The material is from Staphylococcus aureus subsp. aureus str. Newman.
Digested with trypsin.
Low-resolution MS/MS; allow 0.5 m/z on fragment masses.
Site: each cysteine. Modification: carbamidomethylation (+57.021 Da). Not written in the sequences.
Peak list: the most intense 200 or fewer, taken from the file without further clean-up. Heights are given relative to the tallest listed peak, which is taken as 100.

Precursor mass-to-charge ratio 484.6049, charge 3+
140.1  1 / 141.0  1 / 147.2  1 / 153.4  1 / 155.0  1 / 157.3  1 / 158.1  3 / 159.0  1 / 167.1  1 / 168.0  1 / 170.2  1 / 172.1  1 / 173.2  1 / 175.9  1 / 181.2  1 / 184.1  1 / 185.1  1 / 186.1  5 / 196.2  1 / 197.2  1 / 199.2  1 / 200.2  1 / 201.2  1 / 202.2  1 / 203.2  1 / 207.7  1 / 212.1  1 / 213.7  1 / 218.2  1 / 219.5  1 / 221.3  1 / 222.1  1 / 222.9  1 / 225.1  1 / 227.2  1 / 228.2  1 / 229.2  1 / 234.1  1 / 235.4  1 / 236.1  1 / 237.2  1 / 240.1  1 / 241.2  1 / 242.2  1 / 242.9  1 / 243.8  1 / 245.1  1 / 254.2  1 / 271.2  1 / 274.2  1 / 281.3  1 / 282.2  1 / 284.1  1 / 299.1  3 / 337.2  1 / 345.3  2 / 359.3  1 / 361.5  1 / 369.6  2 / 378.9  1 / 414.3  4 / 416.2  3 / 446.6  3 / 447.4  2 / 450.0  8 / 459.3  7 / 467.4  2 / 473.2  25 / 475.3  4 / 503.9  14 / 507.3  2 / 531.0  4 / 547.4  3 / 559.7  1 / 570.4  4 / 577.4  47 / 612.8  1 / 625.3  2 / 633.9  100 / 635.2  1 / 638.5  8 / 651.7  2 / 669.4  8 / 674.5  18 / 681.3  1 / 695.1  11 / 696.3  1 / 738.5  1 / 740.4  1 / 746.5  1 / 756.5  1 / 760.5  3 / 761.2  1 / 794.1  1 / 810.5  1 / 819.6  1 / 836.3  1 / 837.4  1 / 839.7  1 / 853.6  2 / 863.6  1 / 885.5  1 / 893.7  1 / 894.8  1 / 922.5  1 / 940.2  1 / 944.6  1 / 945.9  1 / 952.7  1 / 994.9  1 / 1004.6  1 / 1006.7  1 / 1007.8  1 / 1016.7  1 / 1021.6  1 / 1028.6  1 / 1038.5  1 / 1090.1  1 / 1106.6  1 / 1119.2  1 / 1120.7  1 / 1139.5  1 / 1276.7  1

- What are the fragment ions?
    158.1 a2
  186.1 b2
  414.3 y4
  503.9 y9++
  577.4 y10++
  633.9 y11++
  669.4 y12++

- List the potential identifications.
  NALFLHNEVPGIK
Chance of being right: 99%

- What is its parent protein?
  5-methyltetrahydrofolate-homocysteine methyltransferase (metH, A0A0H3KAS5), residues 530 to 542.

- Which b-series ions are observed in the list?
  b2.